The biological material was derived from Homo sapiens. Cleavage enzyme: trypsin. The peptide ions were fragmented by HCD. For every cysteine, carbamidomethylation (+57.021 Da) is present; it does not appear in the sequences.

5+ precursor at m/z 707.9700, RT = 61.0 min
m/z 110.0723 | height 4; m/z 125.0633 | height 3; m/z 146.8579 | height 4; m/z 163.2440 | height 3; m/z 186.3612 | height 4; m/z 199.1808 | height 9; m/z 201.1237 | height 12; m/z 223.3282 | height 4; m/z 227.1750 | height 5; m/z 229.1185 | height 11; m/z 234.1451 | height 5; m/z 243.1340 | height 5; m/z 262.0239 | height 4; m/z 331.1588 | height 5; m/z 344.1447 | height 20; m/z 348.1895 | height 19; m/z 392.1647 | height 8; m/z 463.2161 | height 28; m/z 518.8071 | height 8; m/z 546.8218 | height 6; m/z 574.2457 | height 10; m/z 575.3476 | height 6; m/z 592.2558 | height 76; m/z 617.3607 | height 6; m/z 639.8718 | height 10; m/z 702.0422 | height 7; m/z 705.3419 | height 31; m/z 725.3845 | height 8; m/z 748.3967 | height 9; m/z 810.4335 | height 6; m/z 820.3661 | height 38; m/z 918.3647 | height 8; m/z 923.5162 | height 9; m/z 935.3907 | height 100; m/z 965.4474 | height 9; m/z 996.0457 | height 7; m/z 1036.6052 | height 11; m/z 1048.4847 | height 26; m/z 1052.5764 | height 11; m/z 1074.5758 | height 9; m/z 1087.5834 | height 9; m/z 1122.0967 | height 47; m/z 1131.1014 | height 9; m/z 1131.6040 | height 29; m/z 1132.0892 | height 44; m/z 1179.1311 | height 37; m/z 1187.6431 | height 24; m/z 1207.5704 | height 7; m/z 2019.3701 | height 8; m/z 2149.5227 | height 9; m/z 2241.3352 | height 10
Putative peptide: VPEDKLQIIIEVTEMLHNASLLIDDIEDNSK picked at isotope +1 (90%)
PTMs: none
Intensity explained: 79%
Taxon: Homo sapiens
Measured neutral mass: 3534.814 Da (M+1 peak)
Order not fixed by the main ion series: V1-Q7, V12-A19, S30-K31
Fragment assignments:
ion	m/z
Imm-H	110.0723
int(II-28)	199.1808
int(VT)	201.1237
int(II)	227.1750
int(EV)	229.1185
y2	234.1451
int(IE)	243.1340
y3-17	331.1588
int(IDD)	344.1447
y3	348.1895
y4	463.2161
b9^2+	518.8071
y5-18	574.2457
b10^2+	575.3476
y5	592.2558
b11^2+	639.8718
y6	705.3419
b19^3+	725.3845
b7	810.4335
y7	820.3661
y8-17	918.3647
b8	923.5162
y8	935.3907
b9	1036.6052
y9	1048.4847
b19^2+	1087.5834
b20-18^2+	1122.0967
b20^2+	1131.1014
b20^2+ M+1	1131.6040
b21-17^2+	1179.1311
b21^2+	1187.6431